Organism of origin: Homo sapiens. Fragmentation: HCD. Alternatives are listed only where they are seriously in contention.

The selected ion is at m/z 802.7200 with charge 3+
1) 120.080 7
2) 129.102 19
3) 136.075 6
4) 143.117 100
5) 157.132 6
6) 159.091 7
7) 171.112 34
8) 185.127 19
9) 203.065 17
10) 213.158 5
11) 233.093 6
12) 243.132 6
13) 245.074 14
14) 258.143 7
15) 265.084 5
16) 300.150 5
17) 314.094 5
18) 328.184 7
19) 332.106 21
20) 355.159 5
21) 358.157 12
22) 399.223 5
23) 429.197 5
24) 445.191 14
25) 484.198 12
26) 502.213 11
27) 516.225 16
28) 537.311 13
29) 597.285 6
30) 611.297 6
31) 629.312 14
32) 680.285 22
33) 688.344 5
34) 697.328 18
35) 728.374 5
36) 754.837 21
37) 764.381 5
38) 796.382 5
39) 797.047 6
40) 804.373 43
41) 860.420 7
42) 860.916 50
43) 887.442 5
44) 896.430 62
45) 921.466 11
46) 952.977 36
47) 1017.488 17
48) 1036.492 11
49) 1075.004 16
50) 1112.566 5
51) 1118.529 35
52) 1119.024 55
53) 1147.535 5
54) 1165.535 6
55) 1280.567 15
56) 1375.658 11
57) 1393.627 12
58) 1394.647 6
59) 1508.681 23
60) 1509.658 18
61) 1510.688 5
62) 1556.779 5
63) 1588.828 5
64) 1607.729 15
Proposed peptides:
- GLSDELALVDLDEDKLKGETMD - 99%
Modified residues: none | Theoretical neutral mass: 2405.1520 Da | Error: -5.7 ppm | Share of listed intensity explained: 83% | Measured neutral mass: 2405.138 Da | Stretches of unproven order: G1-L2, K15-L16, K17-T20, M21-D22
Fragment assignments:
143.117,a2
896.430,y16 2+
1119.024,y20 2+ isotope
860.916,y15 2+
804.373,y14 2+
952.977,y17 2+
1118.529,y20 2+
171.112,b2
1508.681,y13
680.285,y6
754.837,y13 2+
332.106,SDE internal
185.127,LA internal
697.328,y12 2+
203.065,SD internal
1017.488,y18 2+
1075.004,y19 2+
1280.567,y11
1607.729,y14
245.074,DE internal
445.191,LSDE internal
358.157,DEL internal
484.198,b5-H2O
1393.627,y12
1036.492,y9
921.466,y8
1375.658,y12-H2O
502.213,b5
328.184,LVD internal
258.143,b3
797.047,precursor-NH3 3+
1165.535,y10
233.093,TM internal
243.132,EL internal
157.132,LA-CO internal
597.285,b6-H2O
314.094,SDE-H2O internal
355.159,b4-H2O
399.223,ALVD internal
429.197,DELA internal
213.158,LV internal
887.442,y16-H2O 2+
1147.535,y10-H2O
265.084,y2